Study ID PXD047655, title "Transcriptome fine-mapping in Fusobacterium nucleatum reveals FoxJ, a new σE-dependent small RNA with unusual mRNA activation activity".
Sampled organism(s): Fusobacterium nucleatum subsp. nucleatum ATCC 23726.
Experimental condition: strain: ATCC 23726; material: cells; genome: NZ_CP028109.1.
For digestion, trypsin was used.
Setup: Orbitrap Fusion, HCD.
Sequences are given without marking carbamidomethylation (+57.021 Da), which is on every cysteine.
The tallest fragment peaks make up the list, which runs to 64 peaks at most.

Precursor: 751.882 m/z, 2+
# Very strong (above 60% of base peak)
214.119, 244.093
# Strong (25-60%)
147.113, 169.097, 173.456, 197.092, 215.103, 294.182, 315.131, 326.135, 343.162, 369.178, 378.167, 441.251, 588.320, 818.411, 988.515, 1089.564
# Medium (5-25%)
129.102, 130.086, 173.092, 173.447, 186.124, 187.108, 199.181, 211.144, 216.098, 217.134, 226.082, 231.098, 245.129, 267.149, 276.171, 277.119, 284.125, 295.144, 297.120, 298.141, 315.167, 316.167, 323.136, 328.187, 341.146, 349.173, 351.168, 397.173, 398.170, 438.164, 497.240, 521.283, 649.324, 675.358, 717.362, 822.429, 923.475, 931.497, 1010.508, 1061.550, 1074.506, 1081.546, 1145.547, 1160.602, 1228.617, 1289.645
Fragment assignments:
147.113 → y1 +K
294.182 → y2 +F
441.251 → y3 +F
588.320 → y4 +F
717.362 → y5 +E
818.411 → y6 +T
931.497 → y7 +I
988.515 → y8 +G
1089.564 → y9 +T
1160.602 → y10 +A
1289.645 → y11 +E
214.119 → b2 +VN
343.162 → b3 +E
129.102 → y1-H2O
130.086 → y1-NH3
276.171 → y2-H2O
197.092 → b2-NH3
326.135 → b3-NH3
397.173 → b4-NH3
497.240 → b5-H2O
186.124 → a2
315.167 → a3
173.092 → internal AT
216.098 → internal NE-CO
226.082 → internal NE-H2O
231.098 → internal TE
244.093 → internal NE
267.149 → internal FF-CO
277.119 → internal EF
295.144 → internal FF
297.120 → internal NEA-H2O
315.131 → internal NEA
378.167 → internal TEF
Best hit: VNEATGITEFFFK, 99%
Calculated mass: 1501.7453 Da
Share of listed intensity explained: 67%
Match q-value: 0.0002
From protein: MORN repeat protein (HMPREF0397_0397, D5RB12)
Residues: 209-221
Protein's organism: Fusobacterium nucleatum
Precursor neutral mass: 1501.749 Da
Residues the ladder does not order: V1-N2